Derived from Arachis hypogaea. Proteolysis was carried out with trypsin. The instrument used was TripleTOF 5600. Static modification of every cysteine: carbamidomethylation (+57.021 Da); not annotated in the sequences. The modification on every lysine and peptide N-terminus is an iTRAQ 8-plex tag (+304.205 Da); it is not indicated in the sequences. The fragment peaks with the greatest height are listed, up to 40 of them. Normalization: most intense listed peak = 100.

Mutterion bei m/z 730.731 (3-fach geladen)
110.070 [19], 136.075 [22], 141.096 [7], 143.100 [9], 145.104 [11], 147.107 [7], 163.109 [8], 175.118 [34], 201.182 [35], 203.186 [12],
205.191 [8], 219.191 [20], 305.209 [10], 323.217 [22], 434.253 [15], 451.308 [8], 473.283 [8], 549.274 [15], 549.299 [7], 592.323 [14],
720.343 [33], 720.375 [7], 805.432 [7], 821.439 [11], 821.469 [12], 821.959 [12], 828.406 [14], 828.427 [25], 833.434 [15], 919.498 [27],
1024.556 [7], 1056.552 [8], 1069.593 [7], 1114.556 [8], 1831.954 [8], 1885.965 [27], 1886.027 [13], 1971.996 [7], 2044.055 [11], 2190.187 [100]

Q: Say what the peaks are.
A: 175.12 = y1; 473.28 = y4; 828.43 = y7; 821.47 = y14++; 434.25 = b1; 549.27 = b2; 720.34 = b4; 833.43 = b5; 1831.95 = b13; 1114.56 = y9-NH3; 1885.97 = b14-NH3; 805.43 = a5; 2190.19 = precursor

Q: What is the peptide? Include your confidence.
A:
  EDGNILLFRPEENALR | 99%

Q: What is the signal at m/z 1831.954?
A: The peak at m/z 1831.954 is assigned to b13, which represents the first 13 residues (EDGNILLFRPEEN), charge 1+.

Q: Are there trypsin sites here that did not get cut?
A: No site was missed.

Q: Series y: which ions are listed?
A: y1, y4, y7 and y14.

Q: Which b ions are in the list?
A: b1, b2, b4, b5 and b13.